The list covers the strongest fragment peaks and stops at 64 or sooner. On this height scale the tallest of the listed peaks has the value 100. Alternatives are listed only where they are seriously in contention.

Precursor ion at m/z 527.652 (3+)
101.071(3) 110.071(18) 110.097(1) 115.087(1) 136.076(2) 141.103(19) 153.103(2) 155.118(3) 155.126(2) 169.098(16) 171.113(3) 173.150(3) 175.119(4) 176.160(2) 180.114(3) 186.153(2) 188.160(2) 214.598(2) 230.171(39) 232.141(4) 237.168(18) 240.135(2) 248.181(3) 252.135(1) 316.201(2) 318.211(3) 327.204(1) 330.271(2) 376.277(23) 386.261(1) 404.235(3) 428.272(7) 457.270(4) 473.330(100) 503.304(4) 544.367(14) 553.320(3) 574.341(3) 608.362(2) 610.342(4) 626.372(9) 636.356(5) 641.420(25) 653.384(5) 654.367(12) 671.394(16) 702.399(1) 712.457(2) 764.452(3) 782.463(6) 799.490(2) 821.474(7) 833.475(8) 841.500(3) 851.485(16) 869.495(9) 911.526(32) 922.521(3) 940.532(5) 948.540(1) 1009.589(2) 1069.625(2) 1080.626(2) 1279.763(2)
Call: PEPTK[+229.1629]SAPAPK[+229.1629]
Confidence in the match: confident, 99%
PTMs: a TMT 6/10/11-plex tag on K5 and a TMT 6/10/11-plex tag on K11
Molecular formula: C66[13C]8H123N15[15N]2O20
Protein: Histone H2B type 1-D (H2BC5, P58876)
Position in protein: 2-12
Organism: Homo sapiens
Measured neutral mass: 1579.934 Da
Stretches of unproven order: P1-K5
Marked peaks: 473.330: y(2), 230.171: whole tag, 641.420: y(4), 376.277: y(1), 141.103: internal AP-28, 237.168: y(2)(2+), 851.485: b(6)-18, 169.098: internal AP, 544.367: y(3), 869.495: b(6), 782.463: b(5), 940.532: b(7), 841.500: a(6), 922.521: b(7)-18, 764.452: b(5)-18, 799.490: y(6), 712.457: y(5), 240.135: internal APA

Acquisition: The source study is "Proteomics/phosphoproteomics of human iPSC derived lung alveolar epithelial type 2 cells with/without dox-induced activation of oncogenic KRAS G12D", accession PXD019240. Source organism: Homo sapiens. Sample details: strain: iPSC line with NKX2-1 GFP and SFTPC tdTomato reporters; material: iPSC-derived alveolar epithelial type 2 cells; genotype: doxycycline-inducible KRAS G12D in AAVS1; extract: whole proteome; tmt mix: doxycycline vs vehicle. Proteins were cut into peptides with trypsin. Tandem mass spectra were obtained on Q Exactive HF-X. Fragment m/z values are singly charged equivalents where a charge could be assigned, and as recorded otherwise.